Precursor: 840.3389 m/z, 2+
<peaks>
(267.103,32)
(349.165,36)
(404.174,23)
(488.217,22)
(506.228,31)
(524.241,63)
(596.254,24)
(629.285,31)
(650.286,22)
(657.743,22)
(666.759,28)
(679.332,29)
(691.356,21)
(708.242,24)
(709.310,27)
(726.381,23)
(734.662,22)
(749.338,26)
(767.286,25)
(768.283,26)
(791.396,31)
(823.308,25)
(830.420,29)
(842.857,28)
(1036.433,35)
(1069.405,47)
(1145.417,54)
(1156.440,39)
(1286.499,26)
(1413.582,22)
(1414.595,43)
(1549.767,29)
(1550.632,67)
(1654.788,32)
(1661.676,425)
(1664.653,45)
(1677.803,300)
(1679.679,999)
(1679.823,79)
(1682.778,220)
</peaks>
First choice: EHKESC(+57.02)EMNWSDK
Confidence: very likely, 90%
Modified residues: carbamidomethylation on C6; Molecular formula: C68H102N20O26S2; Theoretical neutral mass: 1678.6716 Da; Error: -4.9 ppm; Intensity explained: 44%; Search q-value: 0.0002; From protein: Tektin-4 (Tekt4, Q149S1); Protein positions: 206-218; Observed mass: 1678.663 Da
Assigned peaks: 1679.679 precursor; 1550.632 y12; 524.241 b4; 1145.417 b9; 1069.405 y8; 1156.440 y9; 506.228 b4-H2O; 767.286 b12^2+; 657.743 b10-NH3^2+; 1413.582 y11

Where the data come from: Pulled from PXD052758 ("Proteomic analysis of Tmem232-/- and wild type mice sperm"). Organism(s): Mus musculus. Experimental condition: material: sperm from caudal epididymis; time: 8 weeks old; multiplexed genotypes: Tmem232 knockout and wild type. Protease for the digest: trypsin. Measurements were performed with timsTOF Pro as the instrument. These are deconvoluted peaks, so an ion of higher charge, the precursor included, can appear at its 1+ m/z.